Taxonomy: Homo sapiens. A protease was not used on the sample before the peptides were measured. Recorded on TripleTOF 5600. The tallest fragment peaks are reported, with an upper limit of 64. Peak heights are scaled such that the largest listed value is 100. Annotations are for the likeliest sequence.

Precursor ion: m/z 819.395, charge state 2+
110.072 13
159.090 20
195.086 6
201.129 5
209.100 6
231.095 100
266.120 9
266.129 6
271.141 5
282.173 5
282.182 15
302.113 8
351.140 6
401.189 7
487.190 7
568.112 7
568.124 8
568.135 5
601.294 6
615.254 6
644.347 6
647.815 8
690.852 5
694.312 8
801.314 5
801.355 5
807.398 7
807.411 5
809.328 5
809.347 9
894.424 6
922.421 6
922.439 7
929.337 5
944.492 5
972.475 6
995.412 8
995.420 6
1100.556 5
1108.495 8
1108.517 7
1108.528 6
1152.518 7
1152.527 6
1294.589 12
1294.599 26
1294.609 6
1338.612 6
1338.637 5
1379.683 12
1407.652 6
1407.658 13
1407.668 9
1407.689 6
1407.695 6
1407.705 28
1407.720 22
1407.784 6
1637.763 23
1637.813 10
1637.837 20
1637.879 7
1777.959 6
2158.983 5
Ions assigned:
* 231.10 = y2
* 1294.60 = b11
* 159.09 = imm W
* 282.18 = b3-H2O
* 110.07 = imm H
* 1379.68 = a12
* 647.82 = b11 2+
* 1152.52 = y10
* 401.19 = y4
* 1407.69 = b12
* 601.29 = b5
* 1338.61 = y11
* 972.48 = b8
* 1100.56 = b9
* 201.13 = b2
Interpretation: LSVWDYAHQHGIPD
Reliability: 99%
Competing matches: nothing close
Chemical formula: C75H104N20O22
Calculated monoisotopic mass: 1636.7634 Da
Intensity explained: 38%
Backbone bonds with an ion: 9 of 13
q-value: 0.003
Source protein: Cathepsin Z (CTSZ, Q9UBR2)
Protein positions: 138-151
Precursor neutral mass: 1636.775 Da